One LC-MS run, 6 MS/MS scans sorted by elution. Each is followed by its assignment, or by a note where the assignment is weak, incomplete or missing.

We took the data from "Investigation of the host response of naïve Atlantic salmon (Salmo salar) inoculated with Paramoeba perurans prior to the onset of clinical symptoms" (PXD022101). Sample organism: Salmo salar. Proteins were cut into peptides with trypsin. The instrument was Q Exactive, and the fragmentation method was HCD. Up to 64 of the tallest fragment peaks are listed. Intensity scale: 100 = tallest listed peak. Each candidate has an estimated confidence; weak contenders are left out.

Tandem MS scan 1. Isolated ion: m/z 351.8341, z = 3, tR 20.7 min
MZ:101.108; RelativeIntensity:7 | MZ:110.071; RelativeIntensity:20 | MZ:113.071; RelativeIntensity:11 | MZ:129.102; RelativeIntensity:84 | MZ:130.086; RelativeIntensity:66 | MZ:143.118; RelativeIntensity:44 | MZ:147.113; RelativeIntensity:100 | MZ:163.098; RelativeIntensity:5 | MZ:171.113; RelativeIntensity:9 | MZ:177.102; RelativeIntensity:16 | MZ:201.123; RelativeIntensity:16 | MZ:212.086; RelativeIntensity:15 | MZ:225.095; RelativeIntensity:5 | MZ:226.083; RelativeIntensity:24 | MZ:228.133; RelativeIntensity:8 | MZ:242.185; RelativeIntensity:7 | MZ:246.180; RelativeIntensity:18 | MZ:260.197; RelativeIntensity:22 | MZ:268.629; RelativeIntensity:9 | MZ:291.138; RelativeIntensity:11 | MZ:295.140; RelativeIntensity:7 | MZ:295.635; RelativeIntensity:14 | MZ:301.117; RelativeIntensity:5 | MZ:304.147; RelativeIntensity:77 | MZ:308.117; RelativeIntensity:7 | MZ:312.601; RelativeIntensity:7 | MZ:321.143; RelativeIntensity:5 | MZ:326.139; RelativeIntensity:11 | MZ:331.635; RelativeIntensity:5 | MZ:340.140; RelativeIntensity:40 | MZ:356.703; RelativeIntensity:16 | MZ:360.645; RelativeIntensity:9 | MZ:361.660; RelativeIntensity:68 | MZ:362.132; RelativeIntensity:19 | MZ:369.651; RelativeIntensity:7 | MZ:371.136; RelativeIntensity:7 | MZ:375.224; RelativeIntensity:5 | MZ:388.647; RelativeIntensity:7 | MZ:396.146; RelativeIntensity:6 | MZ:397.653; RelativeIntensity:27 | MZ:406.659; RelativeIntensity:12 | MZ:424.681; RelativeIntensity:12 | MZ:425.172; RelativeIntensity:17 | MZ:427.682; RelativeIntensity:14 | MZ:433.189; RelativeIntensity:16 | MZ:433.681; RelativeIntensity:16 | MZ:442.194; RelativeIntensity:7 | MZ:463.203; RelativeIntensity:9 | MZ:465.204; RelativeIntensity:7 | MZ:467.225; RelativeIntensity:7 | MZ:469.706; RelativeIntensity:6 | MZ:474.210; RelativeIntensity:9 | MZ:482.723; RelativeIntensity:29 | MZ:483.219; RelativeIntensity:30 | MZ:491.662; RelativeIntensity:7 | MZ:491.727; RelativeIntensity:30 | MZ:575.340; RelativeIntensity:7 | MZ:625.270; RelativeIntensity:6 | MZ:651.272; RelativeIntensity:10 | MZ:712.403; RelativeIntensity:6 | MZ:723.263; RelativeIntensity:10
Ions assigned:
101.108,imm(K)
129.102,y1-H2O+
130.086,y1-NH3+
143.118,a2+
147.113,y1+
171.113,b2+
242.185,y2-H2O+
260.197,y2+
321.143,y5++
369.651,y6-NH3++
375.224,y3+
433.189,y7-H2O++
433.681,y7-NH3++
442.194,y7++
482.723,y8-H2O++
483.219,y8-NH3++
491.727,y8++
Match: AVQNLDDIK with a calcium ion in place of two protons (+37.947 Da); the site is not settled [90%]

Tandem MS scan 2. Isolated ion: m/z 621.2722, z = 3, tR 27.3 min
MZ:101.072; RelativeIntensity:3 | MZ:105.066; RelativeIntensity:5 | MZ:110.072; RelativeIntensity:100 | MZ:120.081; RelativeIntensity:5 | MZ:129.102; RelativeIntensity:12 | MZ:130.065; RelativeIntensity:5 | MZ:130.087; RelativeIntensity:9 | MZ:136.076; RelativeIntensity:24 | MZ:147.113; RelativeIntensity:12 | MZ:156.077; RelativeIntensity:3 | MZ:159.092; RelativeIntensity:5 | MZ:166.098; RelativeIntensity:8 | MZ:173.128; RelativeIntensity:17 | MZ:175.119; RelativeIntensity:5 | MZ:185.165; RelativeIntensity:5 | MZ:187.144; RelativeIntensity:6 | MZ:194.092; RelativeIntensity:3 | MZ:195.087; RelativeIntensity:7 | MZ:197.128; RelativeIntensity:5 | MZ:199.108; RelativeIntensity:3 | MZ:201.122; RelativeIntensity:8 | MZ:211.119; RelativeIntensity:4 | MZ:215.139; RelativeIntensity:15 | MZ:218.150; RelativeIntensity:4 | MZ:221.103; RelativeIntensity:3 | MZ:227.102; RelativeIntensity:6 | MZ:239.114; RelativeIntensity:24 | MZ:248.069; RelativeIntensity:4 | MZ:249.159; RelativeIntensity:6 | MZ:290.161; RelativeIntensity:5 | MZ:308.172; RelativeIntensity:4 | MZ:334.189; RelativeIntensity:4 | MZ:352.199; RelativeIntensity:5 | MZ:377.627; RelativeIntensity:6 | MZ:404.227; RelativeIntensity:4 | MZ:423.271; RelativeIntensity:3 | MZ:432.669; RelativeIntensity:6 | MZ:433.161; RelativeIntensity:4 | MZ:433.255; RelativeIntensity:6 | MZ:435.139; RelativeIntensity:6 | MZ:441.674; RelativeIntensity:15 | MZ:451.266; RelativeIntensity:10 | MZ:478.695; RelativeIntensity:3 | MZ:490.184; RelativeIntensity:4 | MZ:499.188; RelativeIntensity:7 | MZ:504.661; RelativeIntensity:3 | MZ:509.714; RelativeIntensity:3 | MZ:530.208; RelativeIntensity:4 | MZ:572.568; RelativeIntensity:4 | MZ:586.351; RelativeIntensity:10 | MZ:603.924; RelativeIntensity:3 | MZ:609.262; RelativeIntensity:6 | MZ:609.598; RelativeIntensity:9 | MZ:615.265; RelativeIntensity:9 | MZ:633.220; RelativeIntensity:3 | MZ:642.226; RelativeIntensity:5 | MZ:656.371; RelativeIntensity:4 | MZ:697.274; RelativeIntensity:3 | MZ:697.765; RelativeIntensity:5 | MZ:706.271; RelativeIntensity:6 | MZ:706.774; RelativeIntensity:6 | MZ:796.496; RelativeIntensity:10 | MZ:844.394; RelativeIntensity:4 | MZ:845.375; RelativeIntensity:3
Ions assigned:
110.072,imm(H)
129.102,y1-H2O+
130.087,y1-NH3+
147.113,y1+
159.092,imm(W)
187.144,int TI-CO
197.128,int VP
199.108,int PE-CO
201.122,y2-NH3+
211.119,a2+
215.139,int TI
218.150,y2+
221.103,b2-H2O+
227.102,int PE
239.114,b2+
334.189,b3-H2O+
352.199,b3+
404.227,y3+
423.271,a4+
433.255,b4-H2O+
451.266,b4+
490.184,y9-H2O++
499.188,y9++
509.714,b9++
615.265,prec-H2O+++
697.274,y13-H2O++
697.765,y13-NH3++
706.271,y13++
706.774,y13++ isotope
844.394,y8+
Match: HTIVPESTDGNGPDWAK with a calcium ion in place of two protons (+37.947 Da) (unlocalised) [90%]

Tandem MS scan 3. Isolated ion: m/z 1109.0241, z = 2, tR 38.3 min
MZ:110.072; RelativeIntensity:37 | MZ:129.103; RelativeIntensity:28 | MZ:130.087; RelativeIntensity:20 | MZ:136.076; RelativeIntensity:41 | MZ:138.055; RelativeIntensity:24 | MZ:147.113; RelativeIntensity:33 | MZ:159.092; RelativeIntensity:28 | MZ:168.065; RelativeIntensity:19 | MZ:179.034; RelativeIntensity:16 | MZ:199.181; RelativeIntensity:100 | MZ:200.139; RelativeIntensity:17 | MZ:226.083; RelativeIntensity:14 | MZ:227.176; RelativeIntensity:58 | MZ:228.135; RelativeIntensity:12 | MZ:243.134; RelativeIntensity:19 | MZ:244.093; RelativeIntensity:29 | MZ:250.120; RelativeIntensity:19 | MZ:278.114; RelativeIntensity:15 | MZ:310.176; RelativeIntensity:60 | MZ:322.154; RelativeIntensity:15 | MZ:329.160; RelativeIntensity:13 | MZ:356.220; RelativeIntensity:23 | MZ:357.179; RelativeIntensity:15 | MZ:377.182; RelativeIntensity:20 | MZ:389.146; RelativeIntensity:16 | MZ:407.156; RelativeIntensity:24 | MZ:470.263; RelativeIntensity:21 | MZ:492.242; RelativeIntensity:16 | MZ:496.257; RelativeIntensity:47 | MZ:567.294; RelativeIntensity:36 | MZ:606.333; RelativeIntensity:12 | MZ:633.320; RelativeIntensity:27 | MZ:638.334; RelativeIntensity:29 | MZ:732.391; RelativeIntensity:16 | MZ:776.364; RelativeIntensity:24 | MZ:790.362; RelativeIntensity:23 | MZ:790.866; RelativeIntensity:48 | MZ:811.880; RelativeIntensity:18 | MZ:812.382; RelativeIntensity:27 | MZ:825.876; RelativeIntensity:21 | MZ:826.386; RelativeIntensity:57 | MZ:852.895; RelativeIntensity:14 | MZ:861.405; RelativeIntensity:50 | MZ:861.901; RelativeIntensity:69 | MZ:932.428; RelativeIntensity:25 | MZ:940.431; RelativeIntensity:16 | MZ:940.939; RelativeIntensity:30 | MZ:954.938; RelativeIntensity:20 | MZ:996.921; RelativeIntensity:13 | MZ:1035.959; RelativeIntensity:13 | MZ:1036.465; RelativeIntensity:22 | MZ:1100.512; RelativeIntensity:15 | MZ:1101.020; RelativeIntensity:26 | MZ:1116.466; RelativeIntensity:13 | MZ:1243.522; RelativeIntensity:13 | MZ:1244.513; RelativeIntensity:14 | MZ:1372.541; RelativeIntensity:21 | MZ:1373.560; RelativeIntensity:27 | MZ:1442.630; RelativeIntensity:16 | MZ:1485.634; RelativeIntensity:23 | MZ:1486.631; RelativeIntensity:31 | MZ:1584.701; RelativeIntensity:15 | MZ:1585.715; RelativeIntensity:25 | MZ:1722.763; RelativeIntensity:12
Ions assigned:
110.072,imm(H)
129.103,y1-H2O+
130.087,y1-NH3+
136.076,imm(Y)
147.113,y1+
159.092,imm(W)
199.181,a2+
226.083,int EN-H2O
227.176,b2+
243.134,int LE
244.093,int EN
250.120,int NY-CO
278.114,int NY
310.176,y2+
329.160,int AAW
356.220,b3+
357.179,int LEN
377.182,int NYV
389.146,int ENY-H2O
407.156,int ENY
470.263,b4+
492.242,int VIE(+21.98)Q
496.257,y3+
567.294,y4+
633.320,b5+
638.334,y5+
732.391,b6+
790.362,b13++
825.876,b14++
852.895,b15-NH3++
861.405,b15++
861.901,b15++ isotope
1035.959,b17++
1036.465,b17++ isotope
1100.512,prec-NH3++
1101.020,prec-NH3++ isotope
1485.634,y12+
1486.631,y12+ isotope
1584.701,y13+
1585.715,y13+ isotope
Match: LLENYVIEQC(+57.02)TGHAAWYK with a sodium ion in place of a proton (+21.982 Da); the site is not settled [90%]

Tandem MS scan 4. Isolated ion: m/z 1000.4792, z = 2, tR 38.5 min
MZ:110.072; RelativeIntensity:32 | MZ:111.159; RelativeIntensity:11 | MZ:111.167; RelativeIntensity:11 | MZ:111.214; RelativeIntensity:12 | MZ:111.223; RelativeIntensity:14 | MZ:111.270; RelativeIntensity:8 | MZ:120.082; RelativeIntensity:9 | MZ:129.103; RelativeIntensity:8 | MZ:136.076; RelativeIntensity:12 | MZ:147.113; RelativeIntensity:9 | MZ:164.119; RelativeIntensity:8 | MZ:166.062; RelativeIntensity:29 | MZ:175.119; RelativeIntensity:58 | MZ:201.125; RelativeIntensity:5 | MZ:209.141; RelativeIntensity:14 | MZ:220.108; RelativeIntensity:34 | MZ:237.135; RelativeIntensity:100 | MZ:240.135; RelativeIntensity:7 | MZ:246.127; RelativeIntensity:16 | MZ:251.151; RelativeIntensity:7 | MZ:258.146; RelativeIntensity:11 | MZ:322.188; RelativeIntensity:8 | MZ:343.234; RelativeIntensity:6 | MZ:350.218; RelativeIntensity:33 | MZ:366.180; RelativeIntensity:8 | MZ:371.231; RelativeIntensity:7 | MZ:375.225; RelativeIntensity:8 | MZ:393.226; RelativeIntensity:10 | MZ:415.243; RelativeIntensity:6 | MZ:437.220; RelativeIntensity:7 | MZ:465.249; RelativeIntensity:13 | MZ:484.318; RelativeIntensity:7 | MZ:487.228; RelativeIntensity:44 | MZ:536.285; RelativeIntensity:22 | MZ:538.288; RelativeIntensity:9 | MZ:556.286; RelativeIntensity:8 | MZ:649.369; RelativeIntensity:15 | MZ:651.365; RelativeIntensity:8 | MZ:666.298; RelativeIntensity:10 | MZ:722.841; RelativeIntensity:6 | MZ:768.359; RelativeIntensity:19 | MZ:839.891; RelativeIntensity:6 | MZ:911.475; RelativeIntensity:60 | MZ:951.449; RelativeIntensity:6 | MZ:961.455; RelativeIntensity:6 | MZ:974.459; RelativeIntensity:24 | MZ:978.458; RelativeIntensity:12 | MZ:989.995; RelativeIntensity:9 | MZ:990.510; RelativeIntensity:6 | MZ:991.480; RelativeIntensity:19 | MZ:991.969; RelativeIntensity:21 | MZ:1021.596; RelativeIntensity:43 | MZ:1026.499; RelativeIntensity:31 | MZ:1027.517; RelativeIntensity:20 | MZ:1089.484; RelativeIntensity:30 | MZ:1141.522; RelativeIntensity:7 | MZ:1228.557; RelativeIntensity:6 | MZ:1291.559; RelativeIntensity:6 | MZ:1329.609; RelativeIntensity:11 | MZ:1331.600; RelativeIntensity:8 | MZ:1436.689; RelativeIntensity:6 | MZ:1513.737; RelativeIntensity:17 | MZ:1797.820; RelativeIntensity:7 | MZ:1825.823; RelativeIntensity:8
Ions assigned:
110.072,imm(H)
120.082,imm(F)
136.076,imm(Y)
175.119,y1+
209.141,a2+
237.135,b2+
251.151,int HL
322.188,y2+
350.218,b3+
393.226,y3+
487.228,b4+
556.286,y4+
666.298,b13++
722.841,b14++
839.891,b16++
911.475,y8+
974.459,b9+
991.480,prec-H2O++
991.969,prec-NH3++
1026.499,y9+
1089.484,b10+
1141.522,y10+
1228.557,y11+
1329.609,y12+
1331.600,b13+
1513.737,y14+
1825.823,b17+
Match: VHLDAITSDDAGNIYAFR + a sodium ion in place of a proton (+21.982 Da) (site open) [90%]

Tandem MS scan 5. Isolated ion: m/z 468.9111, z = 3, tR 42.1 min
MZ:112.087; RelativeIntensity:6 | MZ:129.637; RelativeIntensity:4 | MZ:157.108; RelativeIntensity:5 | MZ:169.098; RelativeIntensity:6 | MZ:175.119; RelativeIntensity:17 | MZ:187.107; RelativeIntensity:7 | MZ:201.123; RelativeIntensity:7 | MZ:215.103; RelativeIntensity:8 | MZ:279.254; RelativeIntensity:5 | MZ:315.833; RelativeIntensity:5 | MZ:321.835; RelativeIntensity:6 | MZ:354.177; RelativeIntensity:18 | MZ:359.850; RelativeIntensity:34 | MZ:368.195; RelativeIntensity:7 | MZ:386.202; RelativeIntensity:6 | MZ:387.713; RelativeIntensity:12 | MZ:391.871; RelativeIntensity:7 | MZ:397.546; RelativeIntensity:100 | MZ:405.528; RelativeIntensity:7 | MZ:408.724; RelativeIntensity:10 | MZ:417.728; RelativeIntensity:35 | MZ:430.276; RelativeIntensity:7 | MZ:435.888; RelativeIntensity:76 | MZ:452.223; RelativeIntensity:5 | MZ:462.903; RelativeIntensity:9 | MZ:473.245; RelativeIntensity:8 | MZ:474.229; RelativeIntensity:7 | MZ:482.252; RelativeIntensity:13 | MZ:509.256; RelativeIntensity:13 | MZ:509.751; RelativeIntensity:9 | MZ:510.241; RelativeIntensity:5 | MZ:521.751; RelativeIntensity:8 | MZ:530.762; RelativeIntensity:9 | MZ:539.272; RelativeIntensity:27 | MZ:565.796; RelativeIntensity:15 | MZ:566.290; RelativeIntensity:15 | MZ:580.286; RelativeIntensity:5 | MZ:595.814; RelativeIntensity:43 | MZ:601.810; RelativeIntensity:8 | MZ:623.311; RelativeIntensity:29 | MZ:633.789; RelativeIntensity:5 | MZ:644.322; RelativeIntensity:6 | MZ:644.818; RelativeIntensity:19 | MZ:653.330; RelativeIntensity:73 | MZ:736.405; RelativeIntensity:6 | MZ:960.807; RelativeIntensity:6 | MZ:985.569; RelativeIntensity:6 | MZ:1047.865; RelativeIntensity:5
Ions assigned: nothing assigned
Match: unidentified

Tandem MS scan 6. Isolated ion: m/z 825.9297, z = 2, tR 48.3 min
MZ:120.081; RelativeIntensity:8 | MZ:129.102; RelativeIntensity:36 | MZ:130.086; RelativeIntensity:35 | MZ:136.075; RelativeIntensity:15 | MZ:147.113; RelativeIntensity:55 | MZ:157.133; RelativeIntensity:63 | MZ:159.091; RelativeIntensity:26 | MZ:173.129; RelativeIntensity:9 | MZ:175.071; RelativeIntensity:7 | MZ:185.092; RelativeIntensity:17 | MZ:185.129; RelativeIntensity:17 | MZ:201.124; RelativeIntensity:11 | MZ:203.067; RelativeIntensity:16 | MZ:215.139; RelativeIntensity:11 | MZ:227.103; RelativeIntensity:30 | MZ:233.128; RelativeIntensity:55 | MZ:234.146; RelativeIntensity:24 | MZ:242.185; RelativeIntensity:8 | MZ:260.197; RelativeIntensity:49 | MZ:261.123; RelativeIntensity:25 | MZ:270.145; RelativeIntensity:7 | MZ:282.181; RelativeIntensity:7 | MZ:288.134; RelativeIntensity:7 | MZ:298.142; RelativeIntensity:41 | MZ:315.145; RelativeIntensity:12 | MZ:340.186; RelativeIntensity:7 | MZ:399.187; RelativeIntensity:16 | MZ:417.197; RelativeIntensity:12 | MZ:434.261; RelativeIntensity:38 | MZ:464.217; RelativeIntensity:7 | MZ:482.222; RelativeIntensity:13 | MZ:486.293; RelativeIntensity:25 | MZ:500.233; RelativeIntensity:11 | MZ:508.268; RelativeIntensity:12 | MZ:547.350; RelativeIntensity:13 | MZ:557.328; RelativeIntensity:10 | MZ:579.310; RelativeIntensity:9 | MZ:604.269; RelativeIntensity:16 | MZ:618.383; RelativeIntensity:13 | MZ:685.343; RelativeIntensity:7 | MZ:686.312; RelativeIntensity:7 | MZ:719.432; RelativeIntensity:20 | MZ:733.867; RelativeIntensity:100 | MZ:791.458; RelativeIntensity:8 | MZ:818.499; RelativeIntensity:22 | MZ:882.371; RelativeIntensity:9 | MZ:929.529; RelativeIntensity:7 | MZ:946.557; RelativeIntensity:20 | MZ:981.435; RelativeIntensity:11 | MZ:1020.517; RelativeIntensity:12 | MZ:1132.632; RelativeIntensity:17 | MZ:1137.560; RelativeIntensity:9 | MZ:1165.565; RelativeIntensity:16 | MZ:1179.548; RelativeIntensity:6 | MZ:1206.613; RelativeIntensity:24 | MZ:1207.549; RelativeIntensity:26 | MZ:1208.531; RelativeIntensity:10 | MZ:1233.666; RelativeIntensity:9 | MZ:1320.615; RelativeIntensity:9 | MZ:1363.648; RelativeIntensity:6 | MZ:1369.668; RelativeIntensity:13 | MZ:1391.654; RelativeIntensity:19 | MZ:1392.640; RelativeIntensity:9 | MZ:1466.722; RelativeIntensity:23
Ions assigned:
129.102,y1-H2O+
130.086,y1-NH3+
136.075,imm(Y)
147.113,y1+
157.133,a2+
159.091,imm(W)
185.129,b2+
227.103,int PE
233.128,int PY-CO
242.185,y2-H2O+
260.197,y2+
261.123,int PY
282.181,b3+
298.142,int APE
340.186,int PEI
486.293,y4+
557.328,y5+
685.343,y11++
733.867,y12++
882.371,b7+
981.435,b8+
1020.517,y9+
1165.565,b10+
1206.613,y10+
1369.668,y11+
1391.654,b12+
1466.722,y12+
Match: ALPYWNDVIAPEIK with a sodium ion in place of a proton (+21.982 Da); the site is not settled [90%]